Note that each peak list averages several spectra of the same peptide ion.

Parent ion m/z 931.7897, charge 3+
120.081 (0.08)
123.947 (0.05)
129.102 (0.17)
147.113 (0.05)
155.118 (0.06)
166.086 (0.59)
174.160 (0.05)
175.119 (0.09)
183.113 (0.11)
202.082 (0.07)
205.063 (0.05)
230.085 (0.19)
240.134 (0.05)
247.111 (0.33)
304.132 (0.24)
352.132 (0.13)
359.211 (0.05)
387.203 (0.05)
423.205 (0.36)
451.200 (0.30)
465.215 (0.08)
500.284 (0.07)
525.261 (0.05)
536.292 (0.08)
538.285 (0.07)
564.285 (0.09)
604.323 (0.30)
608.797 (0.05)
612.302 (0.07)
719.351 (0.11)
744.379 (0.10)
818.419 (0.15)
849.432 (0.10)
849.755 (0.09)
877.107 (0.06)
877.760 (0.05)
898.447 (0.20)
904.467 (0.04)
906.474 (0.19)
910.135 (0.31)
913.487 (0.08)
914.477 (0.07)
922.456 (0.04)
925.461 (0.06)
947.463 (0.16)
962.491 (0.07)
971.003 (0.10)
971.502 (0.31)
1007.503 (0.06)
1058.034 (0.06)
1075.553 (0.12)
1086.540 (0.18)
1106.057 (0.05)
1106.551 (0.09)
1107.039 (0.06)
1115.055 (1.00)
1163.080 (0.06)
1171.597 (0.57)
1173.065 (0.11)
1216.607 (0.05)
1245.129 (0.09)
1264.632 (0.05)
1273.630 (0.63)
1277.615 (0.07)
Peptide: VM(ox)GFIGGTSDR(cit)PAPISDKEVDAIMNR (confidence 0.90)
Chemical formula: C118H193N33O41S2; From protein: Transcription termination/antitermination protein NusG (nusG, P0AFG0); Organism: Escherichia coli; Stretches of unproven order: V1-M2, G6-A13, P14-I15, S16-D17, A22-N25
Matched peaks: 423.205 -> a4 | 247.111 -> b2 | 604.323 -> y5 | 451.200 -> b4 | 304.132 -> b3 | 898.447 -> y16-NH3^2 | 947.463 -> y8 | 818.419 -> y7 | 352.132 -> internal M(ox)GF | 1075.553 -> y9 | 183.113 -> b2-CH4SO | 719.351 -> y6 | 744.379 -> y13^2 | 849.755 -> y24^3 | 175.119 -> y1 | 564.285 -> b5 | 536.292 -> a5 | 465.215 -> internal M(ox)GFI | 120.081 -> imm F | 538.285 -> y9^2 | 1277.615 -> y11 | 500.284 -> b5-CH4SO | 1107.039 -> y21-NH3^2 | 1163.080 -> y22-H2O^2 | 240.134 -> b3-CH4SO | 387.203 -> b4-CH4SO

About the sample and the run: In terms of species, the sample is from Escherichia coli. The peptide ions were fragmented by HCD.